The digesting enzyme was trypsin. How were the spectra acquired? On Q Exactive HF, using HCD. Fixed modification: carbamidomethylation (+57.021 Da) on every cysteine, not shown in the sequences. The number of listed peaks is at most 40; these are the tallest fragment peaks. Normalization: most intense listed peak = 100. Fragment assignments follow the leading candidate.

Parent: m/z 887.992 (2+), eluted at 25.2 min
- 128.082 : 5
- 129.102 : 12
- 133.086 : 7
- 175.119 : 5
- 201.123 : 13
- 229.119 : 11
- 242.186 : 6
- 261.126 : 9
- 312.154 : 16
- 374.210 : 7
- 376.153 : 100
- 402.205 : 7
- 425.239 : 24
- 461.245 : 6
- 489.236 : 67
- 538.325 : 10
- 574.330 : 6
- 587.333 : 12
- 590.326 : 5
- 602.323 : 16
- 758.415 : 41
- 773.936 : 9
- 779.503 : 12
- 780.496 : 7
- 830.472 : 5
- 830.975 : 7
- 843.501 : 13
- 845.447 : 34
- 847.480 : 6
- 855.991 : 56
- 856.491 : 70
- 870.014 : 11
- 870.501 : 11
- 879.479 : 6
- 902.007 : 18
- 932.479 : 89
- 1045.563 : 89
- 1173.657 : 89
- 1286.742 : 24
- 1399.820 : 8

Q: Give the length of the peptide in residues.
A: 16 residues.

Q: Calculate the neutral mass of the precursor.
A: From (m/z − 1.00728) × 2 we get 1773.969 Da.

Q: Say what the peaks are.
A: 175.119 is y1; 590.326 is y5; 758.415 is y7; 845.447 is y8; 932.479 is y9; 1045.563 is y10; 1173.657 is y11; 587.333 is y11^2; 1286.742 is y12; 1399.820 is y13; 773.936 is y14^2; 830.472 is y15^2; 229.119 is b2; 376.153 is b3; 489.236 is b4; 602.323 is b5; 843.501 is b7; 312.154 is b3-CH4SO; 425.239 is b4-CH4SO; 538.325 is b5-CH4SO; 779.503 is b7-CH4SO; 201.123 is a2; 461.245 is a4; 574.330 is a5; 855.991 is prec-CH4SO^2; 879.479 is prec-NH3^2; 242.186 is IK internal; 261.126 is IM[Oxidation] internal; 374.210 is IM[Oxidation]L internal; 830.975 is y15^2 iso1; 856.491 is prec-CH4SO^2 iso1

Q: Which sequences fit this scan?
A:
1. DIM[Oxidation]LIKLSSPATLNSR (very strong, 99%)

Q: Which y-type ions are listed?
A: y1, y5, y7, y8, y9, y10, y11, y12, y13, y14 and y15.

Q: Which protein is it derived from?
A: Trypsin (P00761, Sus scrofa), residues 92 to 107.